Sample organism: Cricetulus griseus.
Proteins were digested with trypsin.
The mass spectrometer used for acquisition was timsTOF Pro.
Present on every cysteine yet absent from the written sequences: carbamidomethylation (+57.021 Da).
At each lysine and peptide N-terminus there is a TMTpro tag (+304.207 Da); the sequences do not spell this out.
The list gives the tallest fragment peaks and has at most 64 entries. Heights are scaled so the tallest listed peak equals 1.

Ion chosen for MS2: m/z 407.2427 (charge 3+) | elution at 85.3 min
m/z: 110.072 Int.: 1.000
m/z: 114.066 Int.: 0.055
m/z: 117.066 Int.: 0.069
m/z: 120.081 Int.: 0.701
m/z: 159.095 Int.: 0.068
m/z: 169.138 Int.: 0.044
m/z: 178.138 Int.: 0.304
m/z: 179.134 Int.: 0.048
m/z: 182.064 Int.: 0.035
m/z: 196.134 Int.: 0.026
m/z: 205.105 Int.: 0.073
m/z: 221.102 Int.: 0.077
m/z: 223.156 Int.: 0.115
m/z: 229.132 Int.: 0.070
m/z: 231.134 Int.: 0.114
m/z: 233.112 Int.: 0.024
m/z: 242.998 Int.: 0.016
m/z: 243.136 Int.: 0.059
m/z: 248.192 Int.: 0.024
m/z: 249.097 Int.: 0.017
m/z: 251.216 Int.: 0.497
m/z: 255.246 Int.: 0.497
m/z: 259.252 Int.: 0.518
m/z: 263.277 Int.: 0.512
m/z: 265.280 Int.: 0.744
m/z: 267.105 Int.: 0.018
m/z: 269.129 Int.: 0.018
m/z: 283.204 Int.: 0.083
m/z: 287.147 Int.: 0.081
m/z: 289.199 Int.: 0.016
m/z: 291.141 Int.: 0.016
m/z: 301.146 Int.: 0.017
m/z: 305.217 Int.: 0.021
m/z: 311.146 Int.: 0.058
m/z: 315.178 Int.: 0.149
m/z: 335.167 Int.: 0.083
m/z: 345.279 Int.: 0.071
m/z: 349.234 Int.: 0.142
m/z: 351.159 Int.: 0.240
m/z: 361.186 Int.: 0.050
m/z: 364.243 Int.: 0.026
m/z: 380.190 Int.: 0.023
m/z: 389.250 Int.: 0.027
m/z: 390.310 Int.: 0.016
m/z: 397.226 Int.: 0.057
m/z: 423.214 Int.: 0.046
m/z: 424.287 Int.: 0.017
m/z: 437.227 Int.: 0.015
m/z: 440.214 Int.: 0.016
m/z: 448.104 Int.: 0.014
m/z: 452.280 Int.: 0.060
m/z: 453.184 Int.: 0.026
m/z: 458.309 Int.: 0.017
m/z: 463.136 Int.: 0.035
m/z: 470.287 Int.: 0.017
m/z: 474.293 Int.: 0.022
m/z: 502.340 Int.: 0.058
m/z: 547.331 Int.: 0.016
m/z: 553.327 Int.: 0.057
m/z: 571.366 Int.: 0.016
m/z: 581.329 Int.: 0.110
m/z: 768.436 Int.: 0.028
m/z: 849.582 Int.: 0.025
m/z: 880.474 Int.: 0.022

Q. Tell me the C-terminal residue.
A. Residue: arginine (R).

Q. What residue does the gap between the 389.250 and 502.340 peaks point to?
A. The gap equals 113.090 and corresponds to leucine or isoleucine (L/I), which has a residue mass of 113.084.

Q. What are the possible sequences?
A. FEHLLTR
Reliability: good

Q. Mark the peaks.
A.
ion	m/z
Imm-H	110.07
Imm-F	120.08
whole tag	305.22
internal EHL	380.19
y3+	389.25
a1+	424.29
b1+	452.28
y4+	502.34
a2+	553.33
b2+	581.33
y6+	768.44

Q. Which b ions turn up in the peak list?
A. b1 and b2.

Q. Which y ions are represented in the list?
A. y3, y4 and y6.

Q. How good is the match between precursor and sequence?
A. m/z calculated: 407.2421. Resulting error: +1.4 ppm.

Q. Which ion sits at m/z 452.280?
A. Ion b1+ is the peak at m/z 452.280: the first residue (F), charge 1+.